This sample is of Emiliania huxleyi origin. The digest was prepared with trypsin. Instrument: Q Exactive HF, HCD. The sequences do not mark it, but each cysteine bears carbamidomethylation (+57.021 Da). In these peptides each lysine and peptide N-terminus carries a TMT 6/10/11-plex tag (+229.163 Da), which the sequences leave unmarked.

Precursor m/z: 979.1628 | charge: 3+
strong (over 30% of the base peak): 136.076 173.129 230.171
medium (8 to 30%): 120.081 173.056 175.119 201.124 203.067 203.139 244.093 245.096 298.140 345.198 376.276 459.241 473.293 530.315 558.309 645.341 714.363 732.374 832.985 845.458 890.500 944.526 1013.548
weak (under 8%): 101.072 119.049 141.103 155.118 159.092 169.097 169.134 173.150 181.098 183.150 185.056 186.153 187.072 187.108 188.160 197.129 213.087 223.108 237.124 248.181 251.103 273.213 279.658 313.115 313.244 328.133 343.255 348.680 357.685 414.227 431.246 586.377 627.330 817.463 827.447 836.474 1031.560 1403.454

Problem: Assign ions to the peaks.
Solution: 230.171 tag ion, 136.076 immonium Y, 459.241 b2, 732.374 b5, 714.363 b5-H2O, 890.500 b12^2, 558.309 b3, 845.458 b6, 345.198 b1, 530.315 a3, 645.341 b4, 203.139 y2, 944.526 b7, 1013.548 b8-H2O, 832.985 b11^2, 244.093 int. DGA, 827.447 b6-H2O, 1031.560 b8, 627.330 b4-H2O, 586.377 int. LKD, 817.463 a6, 431.246 a2

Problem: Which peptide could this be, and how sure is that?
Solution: DNVSSLVSYLKDPM(+15.99)TYDGADSIA
Probability: 95%